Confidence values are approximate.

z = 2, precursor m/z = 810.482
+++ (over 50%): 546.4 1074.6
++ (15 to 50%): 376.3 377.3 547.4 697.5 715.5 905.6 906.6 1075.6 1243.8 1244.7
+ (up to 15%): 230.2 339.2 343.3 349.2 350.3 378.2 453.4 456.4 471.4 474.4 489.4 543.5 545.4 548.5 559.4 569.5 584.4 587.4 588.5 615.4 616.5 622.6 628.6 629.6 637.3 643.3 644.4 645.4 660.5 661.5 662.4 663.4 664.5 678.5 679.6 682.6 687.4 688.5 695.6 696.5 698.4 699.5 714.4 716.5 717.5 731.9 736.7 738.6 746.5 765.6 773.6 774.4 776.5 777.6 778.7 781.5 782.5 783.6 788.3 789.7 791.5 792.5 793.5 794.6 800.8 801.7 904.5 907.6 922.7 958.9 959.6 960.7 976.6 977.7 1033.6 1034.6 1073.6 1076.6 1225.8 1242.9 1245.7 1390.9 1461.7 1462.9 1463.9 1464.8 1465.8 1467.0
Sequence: [TMT6plex]-FPIGAPFN[Deamidated]GLK[TMT6plex]
Certainty: 0.98
Modified residues: a TMT 6/10/11-plex tag on the N-terminus, deamidation on N8 and a TMT 6/10/11-plex tag on K11 | Chemical formula: C73[13C]8H124N14[15N]2O18 | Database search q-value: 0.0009 | Precursor neutral mass: 1618.949 Da | Order not shown by the fragments: P6-F7
Annotation: 376.3 [y1], 489.4 [y2], 546.4 [y3], 661.5 [y4], 905.6 [y6], 453.4 [y6++], 976.6 [y7], 1033.6 [y8], 1243.8 [y10], 622.6 [y10++], 377.3 [b1], 474.4 [b2], 587.4 [b3], 644.4 [b4], 715.5 [b5], 959.6 [b7], 1074.6 [b8], 1244.7 [b10], 471.4 [y2-H2O], 791.5 [y5-NH3], 456.4 [b2-H2O], 569.5 [b3-H2O], 697.5 [b5-H2O], 349.2 [a1], 559.4 [a3], 801.7 [p-H2O++], 378.2 [b1 isotope], 547.4 [y3 isotope], 588.5 [b3 isotope], 645.4 [b4 isotope], 662.4 [y4 isotope], 698.4 [b5-H2O isotope], 716.5 [b5 isotope], 906.6 [y6 isotope], 960.7 [b7 isotope], 977.7 [y7 isotope], 1034.6 [y8 isotope], 1075.6 [b8 isotope], 1245.7 [b10 isotope]

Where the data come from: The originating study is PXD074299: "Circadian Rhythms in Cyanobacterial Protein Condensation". Organism: Synechococcus elongatus PCC 7942 = FACHB-805. The sample: strain: PCC 7942; time: dusk; extract: insoluble pellet fraction. Digestion: trypsin. Which instrument and fragmentation? Orbitrap Fusion Lumos and CID. Expect fragment mass errors of up to 0.5 m/z.